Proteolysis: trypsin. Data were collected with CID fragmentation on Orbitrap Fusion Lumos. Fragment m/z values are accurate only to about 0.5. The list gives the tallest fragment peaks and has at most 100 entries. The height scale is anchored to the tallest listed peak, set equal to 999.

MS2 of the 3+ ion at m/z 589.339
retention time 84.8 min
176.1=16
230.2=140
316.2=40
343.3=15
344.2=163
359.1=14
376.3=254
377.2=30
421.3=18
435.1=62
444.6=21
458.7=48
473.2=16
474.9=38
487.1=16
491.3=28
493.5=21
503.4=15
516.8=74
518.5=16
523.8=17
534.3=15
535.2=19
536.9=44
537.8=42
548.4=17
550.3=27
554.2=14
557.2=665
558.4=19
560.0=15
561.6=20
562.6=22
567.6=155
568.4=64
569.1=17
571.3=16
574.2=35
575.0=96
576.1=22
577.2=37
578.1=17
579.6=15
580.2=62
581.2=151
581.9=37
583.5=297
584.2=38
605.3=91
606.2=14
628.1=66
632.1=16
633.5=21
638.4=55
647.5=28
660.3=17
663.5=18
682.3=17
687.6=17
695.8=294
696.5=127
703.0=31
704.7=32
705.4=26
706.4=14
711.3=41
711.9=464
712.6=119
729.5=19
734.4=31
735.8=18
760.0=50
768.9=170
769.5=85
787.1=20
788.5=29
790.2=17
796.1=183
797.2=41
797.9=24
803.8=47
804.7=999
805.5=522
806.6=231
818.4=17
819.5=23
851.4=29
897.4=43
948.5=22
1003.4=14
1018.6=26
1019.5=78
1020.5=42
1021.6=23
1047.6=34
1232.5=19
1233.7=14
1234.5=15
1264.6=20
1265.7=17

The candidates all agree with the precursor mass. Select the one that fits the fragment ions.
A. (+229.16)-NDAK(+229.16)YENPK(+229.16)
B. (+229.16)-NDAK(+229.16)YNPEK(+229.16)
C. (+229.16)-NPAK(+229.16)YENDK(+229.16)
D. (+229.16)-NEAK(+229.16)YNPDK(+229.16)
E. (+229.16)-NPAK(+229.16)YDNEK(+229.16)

Which one? C, (+229.16)-NPAK(+229.16)YENDK(+229.16). The counts of b and y ions that match are 8 for A, 6 for B, 14 for C, 8 for D and 11 for E.

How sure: high, 99%
Annotated peaks: 376.3 y_1 +K(+229.16); 491.3 y_2 +D; 605.3 y_3 +N; 734.4 y_4 +E; 897.4 y_5 +Y; 628.1 y_6++ +K(+229.16); 711.9 y_8++ +PA; 344.2 b_1 +(+229.16)-N; 516.8 b_5++; 581.2 b_6++ +E; 638.4 b_7++ +N; 695.8 b_8++ +D; 316.2 a_1; 583.5 p-H2O+++; 377.2 y_1 M+1; 606.2 y_3 M+1